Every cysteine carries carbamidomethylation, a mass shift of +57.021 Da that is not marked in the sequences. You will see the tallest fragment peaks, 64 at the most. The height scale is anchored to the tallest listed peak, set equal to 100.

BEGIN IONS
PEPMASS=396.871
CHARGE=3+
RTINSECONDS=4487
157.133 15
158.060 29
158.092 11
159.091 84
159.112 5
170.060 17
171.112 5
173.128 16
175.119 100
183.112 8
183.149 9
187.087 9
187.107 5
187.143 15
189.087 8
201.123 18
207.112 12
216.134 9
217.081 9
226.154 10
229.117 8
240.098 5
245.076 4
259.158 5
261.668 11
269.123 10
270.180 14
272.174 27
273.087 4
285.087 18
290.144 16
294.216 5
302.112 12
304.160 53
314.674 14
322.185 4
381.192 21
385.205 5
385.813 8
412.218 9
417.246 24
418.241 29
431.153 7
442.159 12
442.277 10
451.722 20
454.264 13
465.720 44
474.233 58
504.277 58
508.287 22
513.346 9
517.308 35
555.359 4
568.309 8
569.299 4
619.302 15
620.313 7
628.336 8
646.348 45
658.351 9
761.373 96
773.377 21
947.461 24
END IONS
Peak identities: 175.119: y1 +R; 290.144: y2 +D; 418.241: y3 +K; 517.308: y4 +V; 259.158: y4^2; 646.348: y5 +E; 761.373: y6 +D; 381.192: y6^2; 947.461: y7 +W; 474.233: y7^2; 158.092: y1-17; 628.336: y5-18; 314.674: y5-18^2; 465.720: y7-17^2; 201.123: EV-28 internal; 217.081: DE-28 internal; 229.117: EV internal; 245.076: DE internal; 302.112: WD internal; 431.153: WDE internal; 159.091: immonium W
Best match: GAIWDEVKDR (prob. 0.99)
PTMs: none; Bonds covered: 7 of 9; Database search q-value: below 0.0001; Taxon: Ruegeria pomeroyi; Measured neutral mass: 1187.591 Da; Order not fixed by the main ion series: G1-I3
Probably mixed in: PKLDLDSIER (3+), giving 226.154: b2; 304.160: y2; 417.246: y3; 454.264: b4; 504.277: y4; 619.302: y5

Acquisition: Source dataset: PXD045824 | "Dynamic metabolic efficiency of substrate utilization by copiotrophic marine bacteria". Species listed for the study: Alteromonas macleodii and Ruegeria pomeroyi DSS-3. Sample details: strain: DSS-3; material: cells; medium: acetate. The proteins had been digested by trypsin. Acquired on Orbitrap Fusion.